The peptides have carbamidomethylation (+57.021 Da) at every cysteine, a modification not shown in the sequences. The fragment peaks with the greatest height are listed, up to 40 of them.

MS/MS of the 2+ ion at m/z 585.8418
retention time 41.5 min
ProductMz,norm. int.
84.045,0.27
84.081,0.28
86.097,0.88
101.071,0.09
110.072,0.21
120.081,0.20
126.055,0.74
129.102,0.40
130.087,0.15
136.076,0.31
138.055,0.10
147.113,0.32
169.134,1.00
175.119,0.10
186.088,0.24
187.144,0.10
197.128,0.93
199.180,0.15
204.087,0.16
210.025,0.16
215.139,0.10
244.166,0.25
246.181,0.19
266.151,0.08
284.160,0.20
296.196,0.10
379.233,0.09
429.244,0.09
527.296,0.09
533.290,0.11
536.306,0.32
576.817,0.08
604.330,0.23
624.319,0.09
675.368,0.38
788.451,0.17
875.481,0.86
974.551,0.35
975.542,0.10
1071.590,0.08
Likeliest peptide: VPVSLAAGTEVK
Probability correct: 99%
Chemical formula: C52H91N13O17
Calculated monoisotopic mass: 1169.6656 Da
Precursor error: +3.0 ppm
Share of listed intensity explained: 69%
Order taken from the database: G8-E10
Ion assignments:
ion	m/z
y1	147.113
y2	246.181
y5	533.290
y6	604.330
y7	675.368
y8	788.451
y9	875.481
y10	974.551
y11++	536.306
b2	197.128
b3	296.196
y1-H2O	129.102
y1-NH3	130.087
y9-H2O++	429.244
y11-H2O++	527.296
a2	169.134
PVS-H2O internal	266.151
PVS internal	284.160
imm(E-H2O)	84.045
imm(K-NH3)	84.081
imm(L/I)	86.097

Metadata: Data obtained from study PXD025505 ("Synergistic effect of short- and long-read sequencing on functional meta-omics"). Experimental condition: organism: human gut metagenome; material: feces; clinical group: healthy; extract: protein fraction from sequential DNA/RNA/protein extraction, in-gel tryptic digest. Peptides were produced with trypsin as the protease. Instrument: Q Exactive HF.